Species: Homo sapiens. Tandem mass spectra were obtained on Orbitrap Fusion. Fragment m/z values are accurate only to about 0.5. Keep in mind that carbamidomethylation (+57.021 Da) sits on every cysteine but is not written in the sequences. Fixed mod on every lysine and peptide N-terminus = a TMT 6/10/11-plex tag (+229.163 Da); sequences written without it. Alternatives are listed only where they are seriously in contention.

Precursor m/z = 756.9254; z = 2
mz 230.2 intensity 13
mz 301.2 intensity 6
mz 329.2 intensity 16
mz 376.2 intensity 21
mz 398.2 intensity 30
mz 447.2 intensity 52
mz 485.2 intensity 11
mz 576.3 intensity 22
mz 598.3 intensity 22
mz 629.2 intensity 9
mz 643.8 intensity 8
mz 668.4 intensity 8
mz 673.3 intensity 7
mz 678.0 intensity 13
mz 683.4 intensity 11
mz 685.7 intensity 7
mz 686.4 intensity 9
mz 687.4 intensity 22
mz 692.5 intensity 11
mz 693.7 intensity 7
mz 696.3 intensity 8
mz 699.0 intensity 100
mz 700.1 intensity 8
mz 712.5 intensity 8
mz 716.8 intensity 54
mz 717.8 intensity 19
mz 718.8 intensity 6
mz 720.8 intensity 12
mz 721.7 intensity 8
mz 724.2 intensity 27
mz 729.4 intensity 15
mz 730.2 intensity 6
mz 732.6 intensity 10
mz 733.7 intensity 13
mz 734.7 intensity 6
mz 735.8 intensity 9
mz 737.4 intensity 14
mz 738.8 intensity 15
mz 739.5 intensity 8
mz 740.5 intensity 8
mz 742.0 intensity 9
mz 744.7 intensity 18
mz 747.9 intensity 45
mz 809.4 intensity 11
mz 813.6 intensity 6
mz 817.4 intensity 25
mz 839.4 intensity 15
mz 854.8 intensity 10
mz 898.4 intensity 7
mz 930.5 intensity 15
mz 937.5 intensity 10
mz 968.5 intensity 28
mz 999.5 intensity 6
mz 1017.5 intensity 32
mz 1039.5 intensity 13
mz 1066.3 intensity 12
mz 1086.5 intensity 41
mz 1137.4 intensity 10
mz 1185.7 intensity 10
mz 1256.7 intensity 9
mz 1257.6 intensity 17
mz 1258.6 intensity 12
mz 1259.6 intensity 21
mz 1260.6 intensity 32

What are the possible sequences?
1) VS[+79.9663]SLLQEAK, fairly high
2) VSS[+79.9663]LLQEAK, very low

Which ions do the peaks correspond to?
301.2 = a1 | 329.2 = b1 | 376.2 = y1 | 398.2 = b2-H3PO4 | 447.2 = y2 | 485.2 = b3-H3PO4 | 576.3 = y3 | 598.3 = b4-H3PO4 | 687.4 = y4-NH3 | 696.3 = b4 | 747.9 = p-H2O^2+ | 809.4 = b5 | 817.4 = y5 | 839.4 = b6-H3PO4 | 930.5 = y6 | 937.5 = b6 | 968.5 = b7-H3PO4 | 999.5 = y7-H2O | 1017.5 = y7 | 1039.5 = b8-H3PO4 | 1066.3 = b7 | 1086.5 = y8-H3PO4 | 1137.4 = b8

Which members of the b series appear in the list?
b1, b4, b5, b6, b7 and b8.